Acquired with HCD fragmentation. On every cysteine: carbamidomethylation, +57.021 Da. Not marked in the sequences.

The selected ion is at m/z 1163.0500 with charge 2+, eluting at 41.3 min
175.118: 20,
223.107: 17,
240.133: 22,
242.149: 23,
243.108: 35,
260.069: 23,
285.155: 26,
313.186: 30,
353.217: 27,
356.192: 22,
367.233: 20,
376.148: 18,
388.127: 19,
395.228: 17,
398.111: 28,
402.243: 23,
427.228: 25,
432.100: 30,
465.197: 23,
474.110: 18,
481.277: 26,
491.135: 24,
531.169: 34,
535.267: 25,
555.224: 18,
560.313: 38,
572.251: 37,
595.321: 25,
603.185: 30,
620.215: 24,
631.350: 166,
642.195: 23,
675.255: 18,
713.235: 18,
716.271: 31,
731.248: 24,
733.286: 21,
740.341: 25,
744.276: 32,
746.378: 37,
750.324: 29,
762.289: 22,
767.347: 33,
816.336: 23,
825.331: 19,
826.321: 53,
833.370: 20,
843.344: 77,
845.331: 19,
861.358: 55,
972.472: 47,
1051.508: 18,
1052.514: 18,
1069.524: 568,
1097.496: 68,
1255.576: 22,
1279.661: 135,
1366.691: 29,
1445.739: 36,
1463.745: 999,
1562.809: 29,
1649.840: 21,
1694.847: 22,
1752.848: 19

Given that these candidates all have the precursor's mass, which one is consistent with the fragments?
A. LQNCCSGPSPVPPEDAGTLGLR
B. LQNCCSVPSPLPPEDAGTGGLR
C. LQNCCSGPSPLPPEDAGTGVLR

LQNCCSVPSPLPPEDAGTGGLR, option B. b and y ions matched in the spectrum: 5 for A, 15 for B and 5 for C.

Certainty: firm, 99%
Labelled peaks: y15 at 1463.745 | y11 at 1069.524 | y7 at 631.350 | y13 at 1279.661 | y21-18^2+ at 1097.496 | y10 at 972.472 | y6 at 560.313 | y8 at 746.378 | y15-18 at 1445.739 | internal-QN at 243.108 | y14 at 1366.691 | y16 at 1562.809 | y11^2+ at 535.267 | b2 at 242.149 | y4 at 402.243 | b3 at 356.192 | y17 at 1649.840 | y1 at 175.118 | b7-17 at 845.331 | y11-18 isotope at 1052.514 | y11-18 at 1051.508 | internal-PSPL at 395.228